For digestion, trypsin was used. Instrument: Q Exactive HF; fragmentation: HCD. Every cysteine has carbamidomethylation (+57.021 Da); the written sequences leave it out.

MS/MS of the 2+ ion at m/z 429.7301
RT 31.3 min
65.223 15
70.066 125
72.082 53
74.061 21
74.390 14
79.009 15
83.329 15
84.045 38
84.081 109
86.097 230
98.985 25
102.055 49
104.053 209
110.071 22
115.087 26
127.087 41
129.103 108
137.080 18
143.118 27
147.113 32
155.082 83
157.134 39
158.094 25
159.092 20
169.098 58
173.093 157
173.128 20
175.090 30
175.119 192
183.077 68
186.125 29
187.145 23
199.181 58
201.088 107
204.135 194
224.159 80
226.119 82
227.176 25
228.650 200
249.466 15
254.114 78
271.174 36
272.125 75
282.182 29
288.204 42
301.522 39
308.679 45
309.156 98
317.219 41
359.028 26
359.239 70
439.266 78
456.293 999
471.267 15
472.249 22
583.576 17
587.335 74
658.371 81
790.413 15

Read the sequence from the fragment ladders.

The 2+ precursor ion, m/z 429.7301, has neutral mass 857.446 Da.

y series from the C-terminal end, starting value H2O + H+ (19.018):
y1 175.119: +156.101 = R
y2 288.204: +113.085 = L/I
y3 359.239: +71.035 = A
y4 456.293: +97.054 = P
y5 587.335: +131.042 = M
y6 658.371: +71.036 = A
The last y ion falls 200.08 short of MH+, which corresponds to a gap that may be A + E (this step gives no order)

From a start of one proton (1.007), the b ions read from the N-terminal end:
b2 201.088: +200.081 = a gap that may be A + E (this step gives no order)
b3 272.125: +71.037 = A

What the steps support is (200.081 Da)AMPALR; they leave the rest open. Read L as L or I.

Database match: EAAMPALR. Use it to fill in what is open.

200.081 Da is EA, whose residues add up to 200.080.
The whole peptide comes to 857.443 Da, against 857.446 measured.

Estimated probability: 99%
What each peak is: 175.119 y1; 288.204 y2; 359.239 y3; 456.293 y4; 228.650 y4++; 587.335 y5; 658.371 y6; 201.088 b2; 272.125 b3; 158.094 y1-NH3; 271.174 y2-NH3; 439.266 y4-NH3; 183.077 b2-H2O; 254.114 b3-H2O; 102.055 a1; 173.093 a2; 169.098 int(PA); 282.182 int(PAL); 70.066 imm(P); 84.045 imm(E-H2O); 86.097 imm(L/I); 104.053 imm(M)